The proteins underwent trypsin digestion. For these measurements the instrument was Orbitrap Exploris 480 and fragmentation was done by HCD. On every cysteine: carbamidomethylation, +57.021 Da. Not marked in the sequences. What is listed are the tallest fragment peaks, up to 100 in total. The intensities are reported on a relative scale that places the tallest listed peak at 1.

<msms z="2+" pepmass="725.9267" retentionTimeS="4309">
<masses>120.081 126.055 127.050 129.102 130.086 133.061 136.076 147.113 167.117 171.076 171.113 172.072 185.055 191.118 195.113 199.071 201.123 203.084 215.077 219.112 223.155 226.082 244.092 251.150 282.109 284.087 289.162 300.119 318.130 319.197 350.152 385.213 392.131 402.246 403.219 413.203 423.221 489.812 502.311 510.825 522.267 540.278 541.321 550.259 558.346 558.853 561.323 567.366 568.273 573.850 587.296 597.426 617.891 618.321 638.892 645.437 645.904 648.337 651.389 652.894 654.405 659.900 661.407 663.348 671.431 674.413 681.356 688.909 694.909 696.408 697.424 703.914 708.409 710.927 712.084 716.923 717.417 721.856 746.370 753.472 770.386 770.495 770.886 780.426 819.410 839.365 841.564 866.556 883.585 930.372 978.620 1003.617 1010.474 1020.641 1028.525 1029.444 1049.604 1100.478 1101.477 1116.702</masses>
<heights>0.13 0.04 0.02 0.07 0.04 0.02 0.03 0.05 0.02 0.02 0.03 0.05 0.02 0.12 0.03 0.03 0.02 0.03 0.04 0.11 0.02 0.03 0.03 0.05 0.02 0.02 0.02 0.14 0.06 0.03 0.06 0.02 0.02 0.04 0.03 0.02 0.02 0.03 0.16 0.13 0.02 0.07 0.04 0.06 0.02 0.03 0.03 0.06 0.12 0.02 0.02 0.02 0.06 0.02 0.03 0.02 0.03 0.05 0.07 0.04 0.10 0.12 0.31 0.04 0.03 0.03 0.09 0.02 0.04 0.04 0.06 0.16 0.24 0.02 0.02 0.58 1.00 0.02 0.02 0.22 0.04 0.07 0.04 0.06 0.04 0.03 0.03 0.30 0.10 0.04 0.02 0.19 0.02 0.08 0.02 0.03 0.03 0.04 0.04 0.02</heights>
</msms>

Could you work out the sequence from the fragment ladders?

Precursor m/z 725.9267 at 2+ works out to 1449.839 Da neutral mass.

y series (read from the C-terminus; start 19.018, water plus a proton):
y? 133.061: +114.043 = a gap consistent with N, or G + G
y? 289.162: +156.101 = R
y? 402.246: +113.084 = L/I
y? 558.346: +156.100 = R
y? 671.431: +113.085 = L/I
y? 770.495: +99.064 = V
y? 883.585: +113.090 = L/I
y? 1020.641: +137.056 = H
Difference between MH+ and the last y ion: 430.21 = unidentified residues

With a proton (1.007) as the starting point, the b ladder from the N-terminus reads:
b? 318.130: +317.123 = a gap consistent with M + W
b? 568.273: +250.143 = a gap consistent with H + L/I
b? 681.356: +113.083 = L/I
b? 780.426: +99.070 = V
b? 1049.604: +269.178 = a gap consistent with L/I + R

Between the cleavages of b 318.130 and y 1020.641, by the precursor mass: 113.08 = L/I

Reading, N- to C-terminus: [317.123]LHLVLRLR[114.043] (unresolved stretches are given as masses). Leu and Ile weigh the same, so both are written L.

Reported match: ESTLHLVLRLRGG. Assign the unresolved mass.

- EST: calculated 317.122, observed 317.123
- GG: calculated 114.043, observed 114.043
The whole peptide comes to 1449.842 Da, against 1449.839 measured.

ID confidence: almost certain
Labelled peaks: parent-NH3^2+ = 717.417 | parent-H2O^2+ = 716.923 | y12^2+ = 661.407 | y8-NH3 = 866.556 | y7-NH3 = 753.472 | y9-NH3 = 1003.617 | y9-NH3^2+ = 502.311 | b3-H2O = 300.119 | y9^2+ = 510.825 | b5 = 568.273 | b11^2+ = 659.900 | y6-NH3 = 654.405 | y8 = 883.585 | b6 = 681.356 | y9 = 1020.641 | a5 = 540.278 | y7 = 770.495 | b11-NH3^2+ = 651.389 | y10^2+ = 567.366 | b7 = 780.426 | b5-H2O = 550.259 | y11^2+ = 617.891 | b3 = 318.130 | int. LH = 251.150 | b6-H2O = 663.348 | y12-NH3^2+ = 652.894 | y4 = 402.246 | y5-NH3 = 541.321 | y10-NH3^2+ = 558.853 | b2-H2O = 199.071 | b9 = 1049.604 | y6 = 671.431 | y3 = 289.162 | b4-H2O = 413.203 | y10-NH3 = 1116.702 | y5 = 558.346 | int. LH-CO = 223.155 | y2 = 133.061